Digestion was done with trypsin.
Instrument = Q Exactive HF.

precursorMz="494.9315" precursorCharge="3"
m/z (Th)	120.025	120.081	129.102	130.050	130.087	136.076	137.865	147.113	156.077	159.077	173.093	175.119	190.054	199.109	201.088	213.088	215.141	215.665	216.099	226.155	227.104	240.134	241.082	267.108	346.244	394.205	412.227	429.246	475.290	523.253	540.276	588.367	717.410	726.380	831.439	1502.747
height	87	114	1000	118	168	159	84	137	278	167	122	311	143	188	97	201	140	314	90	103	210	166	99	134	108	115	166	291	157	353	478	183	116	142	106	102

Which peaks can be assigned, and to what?
147.113 is y1, 346.244 is y3, 475.290 is y4, 588.367 is y5, 717.410 is y6, 226.155 is b2, 540.276 is b5, 129.102 is y1-18, 130.087 is y1-17, 394.205 is b4-18, 523.253 is b5-17

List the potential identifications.
KPDAQPEELEKAK
Reliability: confident

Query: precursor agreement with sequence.
Taking 494.9315 as the calculated m/z, the error equals +0.1 ppm.

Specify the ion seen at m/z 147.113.
Ion y1 is the peak at m/z 147.113: the last residue (K), charge 1+.

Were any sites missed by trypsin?
No cut occurred after K11, so the count is 1.

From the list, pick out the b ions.
b2 and b5.